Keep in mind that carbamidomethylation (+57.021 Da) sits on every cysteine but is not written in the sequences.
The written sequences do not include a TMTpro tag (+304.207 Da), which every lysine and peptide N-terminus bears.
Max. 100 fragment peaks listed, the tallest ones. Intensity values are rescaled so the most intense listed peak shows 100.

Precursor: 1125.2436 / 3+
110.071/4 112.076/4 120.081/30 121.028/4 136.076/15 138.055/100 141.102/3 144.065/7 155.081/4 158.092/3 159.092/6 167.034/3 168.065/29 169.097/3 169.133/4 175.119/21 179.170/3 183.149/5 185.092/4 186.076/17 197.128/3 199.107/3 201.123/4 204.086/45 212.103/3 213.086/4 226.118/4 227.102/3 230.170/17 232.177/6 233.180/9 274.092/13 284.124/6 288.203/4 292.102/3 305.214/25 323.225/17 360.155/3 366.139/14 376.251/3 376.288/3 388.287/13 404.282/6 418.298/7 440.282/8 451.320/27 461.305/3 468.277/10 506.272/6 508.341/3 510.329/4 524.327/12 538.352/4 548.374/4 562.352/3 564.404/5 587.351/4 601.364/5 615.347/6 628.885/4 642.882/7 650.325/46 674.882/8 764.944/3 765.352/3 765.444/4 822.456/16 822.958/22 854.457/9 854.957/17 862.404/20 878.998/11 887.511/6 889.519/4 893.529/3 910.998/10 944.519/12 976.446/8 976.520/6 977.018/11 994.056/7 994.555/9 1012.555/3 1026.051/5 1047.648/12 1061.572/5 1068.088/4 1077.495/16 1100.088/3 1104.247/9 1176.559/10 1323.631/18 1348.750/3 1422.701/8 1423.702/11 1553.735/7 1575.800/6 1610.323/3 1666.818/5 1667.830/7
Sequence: YFKPGM[Oxidation]PFDLMVFVTNPDGSPAYR
Probability: 0.99
Other contenders: none
Mods: oxidation on M6
Elemental formula: C145[13C]14H235N31[15N]4O41S2
Error: -2.4 ppm
Share of listed intensity explained: 40%
Bonds covered: 17 of 23
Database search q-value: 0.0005
Observed mass: 3372.709 Da
Matched peaks:
ion	m/z
imm. F	120.081
imm. Y	136.076
y_1-NH3+	158.092
y_1+	175.119
cleaved tag	305.214
int PFD	360.155
a_1+	440.282
b_1+	468.277
y_4+	506.272
b_3++	524.327
a_2+	587.351
b_5++	601.364
b_2+	615.347
y_6+	650.325
b_6++	674.882
y_7+	765.352
b_9++	854.457
b_9++ 13C	854.957
y_8+	862.404
b_10++	910.998
y_9+	976.446
b_11++	976.520
b_11++ 13C	977.018
b_12++	1026.051
b_3+	1047.648
y_10+	1077.495
y_11+	1176.559
y_12+	1323.631
b_6+	1348.750
y_13+	1422.701
y_13+ 13C	1423.702
y_14+	1553.735
y_15+	1666.818
y_15+ 13C	1667.830

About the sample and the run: The biological material was derived from Homo sapiens. Peptides were generated by digestion with trypsin. Instrument: Orbitrap Exploris 480; fragmentation: HCD.